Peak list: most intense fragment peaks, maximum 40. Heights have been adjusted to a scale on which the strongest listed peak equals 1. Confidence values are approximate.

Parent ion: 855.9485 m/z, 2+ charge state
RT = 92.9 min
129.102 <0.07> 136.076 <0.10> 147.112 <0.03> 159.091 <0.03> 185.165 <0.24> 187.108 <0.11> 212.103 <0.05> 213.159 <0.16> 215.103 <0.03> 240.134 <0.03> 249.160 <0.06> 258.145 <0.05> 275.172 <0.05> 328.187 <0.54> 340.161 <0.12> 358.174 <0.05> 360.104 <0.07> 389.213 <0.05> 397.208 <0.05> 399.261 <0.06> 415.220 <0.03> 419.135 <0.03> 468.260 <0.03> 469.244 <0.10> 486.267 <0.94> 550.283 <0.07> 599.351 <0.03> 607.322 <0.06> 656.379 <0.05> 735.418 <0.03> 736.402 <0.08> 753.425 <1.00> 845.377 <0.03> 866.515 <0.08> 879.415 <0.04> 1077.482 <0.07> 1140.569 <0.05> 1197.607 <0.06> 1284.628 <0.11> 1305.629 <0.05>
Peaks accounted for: y1 = 147.112, y2 = 275.172, y3 = 389.213, y4 = 486.267, y5 = 599.351, y6 = 656.379, y7 = 753.425, y8 = 866.515, y10 = 1140.569, y11 = 1197.607, y12 = 1284.628, b2 = 213.159, b3 = 328.187, b8 = 845.377, y1-H2O = 129.102, y2-NH3 = 258.145, y4-NH3 = 469.244, y7-NH3 = 736.402, b13-NH3 = 1305.629, a2 = 185.165, internal VS = 187.108, internal PN = 212.103, internal DV = 215.103, internal PNQ = 340.161, internal VSGN = 358.174, internal LDVS = 415.220, internal SGNC(cam) = 419.135, internal PGLPNQ = 607.322
Possible peptides:
1. VLDVSGNC(cam)IPGLPNQK (prob. 0.99)
Modifications: carbamidomethylation on C8
Chemical formula: C73H123N21O24S
Precursor mass error: +3.1 ppm
Explained intensity: 87%
Bonds covered: 13 of 15
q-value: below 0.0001
From protein: Leucine-rich repeat-containing N-terminal plant-type domain-containing protein (LOC100781948, I1KM30)
Neutral mass: 1709.882 Da

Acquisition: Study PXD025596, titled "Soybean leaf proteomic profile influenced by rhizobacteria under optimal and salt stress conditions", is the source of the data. The sample comes from Glycine max. Conditions of this sample: material: leaf; setting: growth chamber, vermiculite; time: 28 days after planting. The digesting enzyme was trypsin. Note that the instrument was Q Exactive HF.